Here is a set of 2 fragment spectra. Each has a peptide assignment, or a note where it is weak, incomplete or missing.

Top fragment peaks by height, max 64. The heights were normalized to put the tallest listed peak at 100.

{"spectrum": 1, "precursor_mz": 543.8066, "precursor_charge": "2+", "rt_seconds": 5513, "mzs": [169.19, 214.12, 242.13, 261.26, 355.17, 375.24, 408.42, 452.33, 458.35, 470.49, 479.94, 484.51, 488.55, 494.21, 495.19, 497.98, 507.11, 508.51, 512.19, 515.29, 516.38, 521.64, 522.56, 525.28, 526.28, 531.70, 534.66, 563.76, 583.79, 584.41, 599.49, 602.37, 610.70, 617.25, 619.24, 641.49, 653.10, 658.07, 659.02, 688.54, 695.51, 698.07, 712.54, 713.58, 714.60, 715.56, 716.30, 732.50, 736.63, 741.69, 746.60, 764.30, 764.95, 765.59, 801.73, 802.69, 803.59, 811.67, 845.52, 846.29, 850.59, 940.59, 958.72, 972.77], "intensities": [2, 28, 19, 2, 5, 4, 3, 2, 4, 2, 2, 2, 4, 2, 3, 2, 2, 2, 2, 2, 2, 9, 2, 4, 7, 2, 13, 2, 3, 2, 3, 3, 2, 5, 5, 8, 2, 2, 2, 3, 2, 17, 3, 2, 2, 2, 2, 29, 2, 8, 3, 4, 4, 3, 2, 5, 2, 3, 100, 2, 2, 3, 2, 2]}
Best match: (+57.02)-ALIDELVEK - 80%; alternatively something unlisted - 20%
Ion assignments: a_2 (214.12), b_2 (242.13), b_3 (355.17), y_3 (375.24), y_8(2+) (479.94), precursor-H2O(2+) (534.66), b_6 (712.54), y_6 (732.50), b_7 (811.67), y_7 (845.52), y_8 (958.72)

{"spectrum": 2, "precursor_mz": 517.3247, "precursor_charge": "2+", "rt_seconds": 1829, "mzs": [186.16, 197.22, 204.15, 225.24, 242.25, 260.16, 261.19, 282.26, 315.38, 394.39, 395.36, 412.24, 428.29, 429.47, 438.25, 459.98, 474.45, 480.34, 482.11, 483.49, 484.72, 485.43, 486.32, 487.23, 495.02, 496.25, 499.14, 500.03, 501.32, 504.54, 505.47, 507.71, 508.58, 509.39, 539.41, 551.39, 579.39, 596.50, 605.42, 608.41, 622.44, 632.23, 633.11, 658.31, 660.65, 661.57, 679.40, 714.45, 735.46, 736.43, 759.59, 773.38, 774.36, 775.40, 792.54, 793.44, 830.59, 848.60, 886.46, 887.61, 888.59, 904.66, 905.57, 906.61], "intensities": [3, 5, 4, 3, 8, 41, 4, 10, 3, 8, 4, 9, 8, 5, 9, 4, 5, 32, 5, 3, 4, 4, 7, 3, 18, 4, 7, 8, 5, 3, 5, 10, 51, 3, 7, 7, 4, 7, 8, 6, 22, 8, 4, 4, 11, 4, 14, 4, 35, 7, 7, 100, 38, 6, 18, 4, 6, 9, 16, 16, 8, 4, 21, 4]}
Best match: K(+57.02)LIALYQK - 40%; alternatively (+57.02)-KLIALYQK - 15%; alternatively something unlisted - 45%
Ion assignments (top candidate): b_2-NH3 (282.26), b_3-H2O (394.39), b_3 (412.24), y_3 (438.25), b_4 (483.49), precursor-H2O(2+) (508.58), y_4 (551.39), b_5-NH3 (579.39), b_5 (596.50), y_5-NH3 (605.42), y_5 (622.44), y_6 (735.46), y_6+i (736.43), b_6 (759.59), y_7-H2O (830.59), y_7 (848.60), b_7 (887.61), b_7+i (888.59)

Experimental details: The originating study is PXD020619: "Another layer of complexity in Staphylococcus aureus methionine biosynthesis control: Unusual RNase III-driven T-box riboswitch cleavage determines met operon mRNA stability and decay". Origin (species): Staphylococcus aureus subsp. aureus str. Newman. Sample conditions: strain: Newman; material: cells; medium: chemically defined medium without methionine; treatment: methionine addition after methionine deprivation; dose: 10 mM methionine; time: 240 min after methionine addition; method: Orbitrap Elite, label-free. The protein sample was treated with trypsin for digestion. These are CID spectra. Fragment m/z values are accurate only to about 0.5.